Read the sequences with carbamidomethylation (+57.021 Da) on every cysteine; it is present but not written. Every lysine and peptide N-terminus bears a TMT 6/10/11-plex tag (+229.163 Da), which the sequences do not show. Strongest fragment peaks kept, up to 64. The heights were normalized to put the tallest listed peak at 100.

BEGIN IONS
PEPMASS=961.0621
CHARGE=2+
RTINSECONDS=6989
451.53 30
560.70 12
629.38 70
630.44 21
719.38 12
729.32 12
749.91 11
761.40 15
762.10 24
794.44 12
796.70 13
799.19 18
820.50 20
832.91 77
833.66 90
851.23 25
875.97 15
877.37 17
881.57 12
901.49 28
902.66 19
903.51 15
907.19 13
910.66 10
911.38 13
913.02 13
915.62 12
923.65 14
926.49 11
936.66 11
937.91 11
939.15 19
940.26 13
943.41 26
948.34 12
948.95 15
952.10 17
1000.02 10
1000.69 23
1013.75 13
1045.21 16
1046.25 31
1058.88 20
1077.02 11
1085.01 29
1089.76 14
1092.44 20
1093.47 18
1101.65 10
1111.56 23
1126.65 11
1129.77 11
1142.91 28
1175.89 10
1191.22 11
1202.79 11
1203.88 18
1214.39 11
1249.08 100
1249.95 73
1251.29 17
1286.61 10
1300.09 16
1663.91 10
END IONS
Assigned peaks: y7 1000.69 | y8 +T 1101.65 | y9 +T 1202.79 | b4 719.38 | b5 +T 820.50 | p-H2O^2+ 952.10
Proposed peptides:
  TQFLTTPISQAQK 90%
Share of listed intensity explained: 7%; Backbone bonds with an ion: 3 of 12; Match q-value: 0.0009; Protein match: E1A-binding protein p400 (EP400, Q96L91); Position in protein: 3019-3031; Species: Homo sapiens; Order not shown by the fragments: T1-L4, P7-K13

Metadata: Material from Homo sapiens was analysed. The sample was digested using trypsin. The instrument was Orbitrap Fusion, and the fragmentation method was CID. Fragment masses are of low resolution, good to about 0.5 m/z.